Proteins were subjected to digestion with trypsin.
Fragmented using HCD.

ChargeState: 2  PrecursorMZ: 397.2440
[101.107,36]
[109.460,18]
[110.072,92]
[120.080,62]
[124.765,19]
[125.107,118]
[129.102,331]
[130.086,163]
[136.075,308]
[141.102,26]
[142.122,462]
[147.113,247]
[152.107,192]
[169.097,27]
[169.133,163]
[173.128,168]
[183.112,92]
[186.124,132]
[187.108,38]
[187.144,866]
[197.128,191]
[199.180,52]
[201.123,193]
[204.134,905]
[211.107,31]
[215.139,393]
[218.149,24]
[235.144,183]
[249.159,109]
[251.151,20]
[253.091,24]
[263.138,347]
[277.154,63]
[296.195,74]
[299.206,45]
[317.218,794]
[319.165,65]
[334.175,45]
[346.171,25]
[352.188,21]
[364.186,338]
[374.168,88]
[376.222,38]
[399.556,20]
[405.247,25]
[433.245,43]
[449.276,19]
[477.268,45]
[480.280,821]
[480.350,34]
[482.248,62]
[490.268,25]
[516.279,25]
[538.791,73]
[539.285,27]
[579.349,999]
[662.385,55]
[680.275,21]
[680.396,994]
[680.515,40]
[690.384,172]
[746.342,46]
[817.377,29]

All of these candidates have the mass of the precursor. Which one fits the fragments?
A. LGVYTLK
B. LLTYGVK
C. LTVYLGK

It's C: LTVYLGK. b and y ions with a match: 3 for A, 2 for B and 8 for C.

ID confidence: 99%
Peak identities:
147.113  y1
204.134  y2
317.218  y3
480.280  y4
579.349  y5
680.396  y6
215.139  b2
477.268  b4
129.102  y1-H2O
130.086  y1-NH3
186.124  y2-H2O
187.108  y2-NH3
299.206  y3-H2O
662.385  y6-H2O
197.128  b2-H2O
296.195  b3-H2O
187.144  a2
449.276  a4
173.128  internal-TV-CO
183.112  internal-TV-H2O
201.123  internal-TV
235.144  internal-VY-CO
249.159  internal-YL-CO
263.138  internal-VY
277.154  internal-YL
334.175  internal-YLG
364.186  internal-TVY
376.222  internal-VYL
433.245  internal-VYLG
101.107  immonium K
136.075  immonium Y